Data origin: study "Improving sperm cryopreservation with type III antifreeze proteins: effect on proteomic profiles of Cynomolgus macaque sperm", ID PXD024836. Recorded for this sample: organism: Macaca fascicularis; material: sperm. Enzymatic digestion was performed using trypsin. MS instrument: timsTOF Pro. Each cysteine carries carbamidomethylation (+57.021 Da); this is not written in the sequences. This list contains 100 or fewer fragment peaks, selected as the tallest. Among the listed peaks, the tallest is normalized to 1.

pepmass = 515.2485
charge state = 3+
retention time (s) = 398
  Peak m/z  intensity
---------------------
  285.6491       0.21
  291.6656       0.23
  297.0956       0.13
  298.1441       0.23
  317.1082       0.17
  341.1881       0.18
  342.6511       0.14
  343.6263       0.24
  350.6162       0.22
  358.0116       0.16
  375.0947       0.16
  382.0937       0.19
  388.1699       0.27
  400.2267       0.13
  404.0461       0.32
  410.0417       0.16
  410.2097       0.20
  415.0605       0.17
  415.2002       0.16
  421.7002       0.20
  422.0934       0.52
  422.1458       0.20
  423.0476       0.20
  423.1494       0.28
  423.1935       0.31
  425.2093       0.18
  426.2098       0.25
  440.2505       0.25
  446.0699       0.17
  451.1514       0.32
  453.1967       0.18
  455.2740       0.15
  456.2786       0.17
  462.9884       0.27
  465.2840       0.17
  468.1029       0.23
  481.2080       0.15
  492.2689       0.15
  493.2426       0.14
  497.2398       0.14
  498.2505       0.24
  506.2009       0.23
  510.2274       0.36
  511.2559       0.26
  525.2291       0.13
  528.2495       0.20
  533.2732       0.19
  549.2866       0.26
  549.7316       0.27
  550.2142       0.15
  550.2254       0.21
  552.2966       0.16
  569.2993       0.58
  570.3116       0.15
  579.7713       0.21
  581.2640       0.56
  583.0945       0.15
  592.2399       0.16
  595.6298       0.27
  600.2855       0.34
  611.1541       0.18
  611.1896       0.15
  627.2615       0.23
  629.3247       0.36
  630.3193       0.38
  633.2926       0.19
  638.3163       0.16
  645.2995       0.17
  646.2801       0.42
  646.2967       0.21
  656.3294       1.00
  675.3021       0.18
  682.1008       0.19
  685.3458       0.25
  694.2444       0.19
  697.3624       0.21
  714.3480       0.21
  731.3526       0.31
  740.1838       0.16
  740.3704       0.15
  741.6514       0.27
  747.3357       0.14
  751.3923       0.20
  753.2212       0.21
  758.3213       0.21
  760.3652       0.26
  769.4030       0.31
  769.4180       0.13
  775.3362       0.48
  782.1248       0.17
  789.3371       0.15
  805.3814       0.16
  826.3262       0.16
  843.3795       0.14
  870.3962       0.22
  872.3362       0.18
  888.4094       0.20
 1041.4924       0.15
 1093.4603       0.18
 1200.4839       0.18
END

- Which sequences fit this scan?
  RKDDMELSDLHGK
Probability: 99%

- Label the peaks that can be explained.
  341.1881 [y3], 569.2993 [y5], 656.3294 [y6], 769.4180 [y7], 400.2267 [b3], 646.2967 [b5], 775.3362 [b6], 388.1699 [b6++], 888.4094 [b7], 638.3163 [y6-H2O], 751.3923 [y7-H2O], 497.2398 [b4-H2O], 758.3213 [b6-NH3], 870.3962 [b7-H2O], 747.3357 [a6]

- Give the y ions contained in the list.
  y3, y5, y6 and y7.

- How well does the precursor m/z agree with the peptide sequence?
  The calculated m/z is 515.2560, so the error is -14.5 ppm.